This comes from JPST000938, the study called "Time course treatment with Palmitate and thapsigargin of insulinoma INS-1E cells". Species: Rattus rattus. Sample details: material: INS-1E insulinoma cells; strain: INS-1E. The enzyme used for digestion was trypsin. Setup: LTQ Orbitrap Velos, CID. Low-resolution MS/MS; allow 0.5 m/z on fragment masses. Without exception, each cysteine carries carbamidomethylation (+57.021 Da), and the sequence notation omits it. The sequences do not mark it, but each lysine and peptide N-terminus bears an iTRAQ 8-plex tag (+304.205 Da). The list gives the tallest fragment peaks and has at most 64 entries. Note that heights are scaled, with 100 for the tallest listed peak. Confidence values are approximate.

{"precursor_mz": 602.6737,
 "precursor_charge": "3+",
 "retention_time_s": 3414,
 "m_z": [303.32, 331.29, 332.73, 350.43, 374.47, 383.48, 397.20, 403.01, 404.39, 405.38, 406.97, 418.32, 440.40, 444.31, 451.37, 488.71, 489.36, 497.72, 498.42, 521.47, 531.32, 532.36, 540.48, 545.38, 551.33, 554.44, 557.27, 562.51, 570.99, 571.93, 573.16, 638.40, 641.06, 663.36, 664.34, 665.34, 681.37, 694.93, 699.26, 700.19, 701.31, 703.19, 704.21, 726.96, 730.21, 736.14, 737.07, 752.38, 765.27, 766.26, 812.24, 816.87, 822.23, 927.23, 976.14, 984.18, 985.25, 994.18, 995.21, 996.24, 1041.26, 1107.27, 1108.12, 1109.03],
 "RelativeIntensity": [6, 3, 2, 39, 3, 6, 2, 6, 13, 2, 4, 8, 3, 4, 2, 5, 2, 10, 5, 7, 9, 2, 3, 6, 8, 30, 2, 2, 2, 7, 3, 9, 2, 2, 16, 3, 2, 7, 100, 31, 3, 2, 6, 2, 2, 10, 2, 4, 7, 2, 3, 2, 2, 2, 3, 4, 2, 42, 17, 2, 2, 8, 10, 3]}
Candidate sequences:
#1 VFLTGGDLPALDGAR: 99%
PTMs: only the fixed ones | Formula: C74[13C]7H132N21[15N]O24 | Monoisotopic mass: 1804.9990 Da | Precursor error: +0.1 ppm | Matched intensity: 61% | Neutral mass: 1804.999 Da
Identified fragments: {"y7": 699.26, "y7(2+)": 350.43, "y7 M+1": 700.19, "b8(2+)": 554.44, "b3": 664.34, "b1": 404.39, "b7(2+)": 497.72, "y5": 531.32, "b10(2+)": 638.40, "y4": 418.32, "b2": 551.33, "b11(2+)": 694.93, "y12(2+)": 571.93, "y11(2+)": 521.47, "y3": 303.32, "y8(2+)": 406.97, "b12(2+)": 752.38, "b3 M+1": 665.34, "y5 M+1": 532.36, "b1 M+1": 405.38}